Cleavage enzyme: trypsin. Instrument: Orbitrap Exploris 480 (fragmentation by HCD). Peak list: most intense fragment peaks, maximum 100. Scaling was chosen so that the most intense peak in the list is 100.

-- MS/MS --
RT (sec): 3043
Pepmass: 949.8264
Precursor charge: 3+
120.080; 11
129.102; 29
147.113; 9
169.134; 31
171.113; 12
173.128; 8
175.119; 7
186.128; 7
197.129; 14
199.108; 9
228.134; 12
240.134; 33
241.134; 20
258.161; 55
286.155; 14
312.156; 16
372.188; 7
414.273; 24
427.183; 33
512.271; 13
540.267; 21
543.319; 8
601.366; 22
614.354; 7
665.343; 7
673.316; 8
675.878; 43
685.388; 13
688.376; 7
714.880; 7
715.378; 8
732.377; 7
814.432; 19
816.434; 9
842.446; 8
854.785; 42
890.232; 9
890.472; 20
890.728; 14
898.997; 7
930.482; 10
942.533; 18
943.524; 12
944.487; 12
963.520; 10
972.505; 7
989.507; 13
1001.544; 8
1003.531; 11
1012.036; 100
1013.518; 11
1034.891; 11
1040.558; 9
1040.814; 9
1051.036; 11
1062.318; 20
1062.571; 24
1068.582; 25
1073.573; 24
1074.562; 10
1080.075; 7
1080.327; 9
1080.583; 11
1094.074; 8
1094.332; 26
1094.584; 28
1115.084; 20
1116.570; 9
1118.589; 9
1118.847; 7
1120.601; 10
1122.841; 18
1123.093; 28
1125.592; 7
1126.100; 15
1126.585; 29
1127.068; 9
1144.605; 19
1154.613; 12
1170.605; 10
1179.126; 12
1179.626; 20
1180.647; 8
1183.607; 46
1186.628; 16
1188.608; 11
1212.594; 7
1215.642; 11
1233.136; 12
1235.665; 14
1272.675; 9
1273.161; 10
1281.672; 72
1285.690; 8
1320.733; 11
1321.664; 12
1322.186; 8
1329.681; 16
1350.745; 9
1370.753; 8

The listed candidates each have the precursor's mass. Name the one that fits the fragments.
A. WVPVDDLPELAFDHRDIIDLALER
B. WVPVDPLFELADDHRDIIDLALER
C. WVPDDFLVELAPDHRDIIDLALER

Choose A, WVPVDDLPELAFDHRDIIDLALER.

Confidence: very high, 99%
What each peak is: 1012.036 y17^2+ | 1281.672 y22^2+ | 258.161 a2 | 1183.607 y20^2+ | 675.878 y11^2+ | 854.785 y22^3+ | 427.183 int. PVDD | 1068.582 y18^2+ | 601.366 y5 | 540.267 int. PVDDL | 890.472 y15-NH3^2+ | 312.156 int. PVD | 1126.100 y19^2+ | 286.155 b2 | 1233.136 y21^2+ | 120.080 Imm-F | 1003.531 y17-NH3^2+ | 1273.161 y22-NH3^2+ | 963.520 y16^2+ | 1040.558 y9-NH3 | 1350.745 y11 | 1272.675 b22^2+ | 842.446 y14^2+ | 673.316 int. PELAFD | 1322.186 y23-H2O^2+ | 898.997 y15^2+ | 175.119 y1